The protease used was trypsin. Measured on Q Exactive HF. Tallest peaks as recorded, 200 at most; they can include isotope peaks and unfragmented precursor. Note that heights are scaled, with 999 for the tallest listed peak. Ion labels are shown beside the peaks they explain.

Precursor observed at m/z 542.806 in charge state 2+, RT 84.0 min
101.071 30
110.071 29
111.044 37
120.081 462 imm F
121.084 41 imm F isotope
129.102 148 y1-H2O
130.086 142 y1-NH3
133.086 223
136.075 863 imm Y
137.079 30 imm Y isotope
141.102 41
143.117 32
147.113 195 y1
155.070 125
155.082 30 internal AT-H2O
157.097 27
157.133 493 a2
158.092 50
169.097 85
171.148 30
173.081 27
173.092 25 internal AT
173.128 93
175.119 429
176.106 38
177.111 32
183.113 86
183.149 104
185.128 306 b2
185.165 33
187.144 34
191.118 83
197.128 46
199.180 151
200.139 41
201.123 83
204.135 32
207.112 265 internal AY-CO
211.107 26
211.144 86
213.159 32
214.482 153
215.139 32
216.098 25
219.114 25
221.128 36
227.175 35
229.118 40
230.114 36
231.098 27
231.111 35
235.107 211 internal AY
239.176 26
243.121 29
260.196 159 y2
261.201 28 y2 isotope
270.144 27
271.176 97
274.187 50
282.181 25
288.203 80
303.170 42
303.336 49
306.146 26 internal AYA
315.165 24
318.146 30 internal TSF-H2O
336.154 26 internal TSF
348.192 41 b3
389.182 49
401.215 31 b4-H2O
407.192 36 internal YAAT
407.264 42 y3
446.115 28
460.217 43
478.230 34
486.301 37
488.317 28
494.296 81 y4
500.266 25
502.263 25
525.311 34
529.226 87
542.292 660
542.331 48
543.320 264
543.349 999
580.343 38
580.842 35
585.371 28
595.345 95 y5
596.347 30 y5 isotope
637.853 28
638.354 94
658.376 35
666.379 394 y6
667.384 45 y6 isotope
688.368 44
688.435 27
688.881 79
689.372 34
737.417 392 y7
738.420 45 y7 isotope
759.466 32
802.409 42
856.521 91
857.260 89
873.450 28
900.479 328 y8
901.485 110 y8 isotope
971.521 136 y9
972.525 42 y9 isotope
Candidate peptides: {"LAYAATSFIK": "99%"}
Molecular formula: C52H81N11O14; Backbone bonds with an ion: 9 of 9; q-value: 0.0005; Observed mass: 1083.597 Da